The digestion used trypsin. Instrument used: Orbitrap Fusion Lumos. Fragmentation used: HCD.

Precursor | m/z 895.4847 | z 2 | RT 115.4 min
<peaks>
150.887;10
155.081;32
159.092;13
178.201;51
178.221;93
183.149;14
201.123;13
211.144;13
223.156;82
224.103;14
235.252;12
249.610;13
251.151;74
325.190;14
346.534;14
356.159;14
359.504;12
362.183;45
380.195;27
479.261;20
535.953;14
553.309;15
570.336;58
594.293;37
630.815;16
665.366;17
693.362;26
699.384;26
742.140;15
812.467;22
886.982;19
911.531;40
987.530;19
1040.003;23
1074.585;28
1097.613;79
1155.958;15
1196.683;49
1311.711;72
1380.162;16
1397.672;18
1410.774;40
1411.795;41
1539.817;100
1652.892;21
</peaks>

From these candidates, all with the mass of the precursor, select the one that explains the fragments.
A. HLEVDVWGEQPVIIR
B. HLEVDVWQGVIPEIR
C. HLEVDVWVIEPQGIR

C, sequence HLEVDVWVIEPQGIR.

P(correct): 99%
What each peak is:
mz,ion
570.336,y5
699.384,y6
812.467,y7
911.531,y8
1097.613,y9
1196.683,y10
1311.711,y11
1410.774,y12
1539.817,y13
1652.892,y14
251.151,b2
380.195,b3
479.261,b4
594.293,b5
693.362,b6
553.309,y5-NH3
362.183,b3-H2O
223.156,a2
665.366,a6
886.982,precursor-NH3++
159.092,immonium W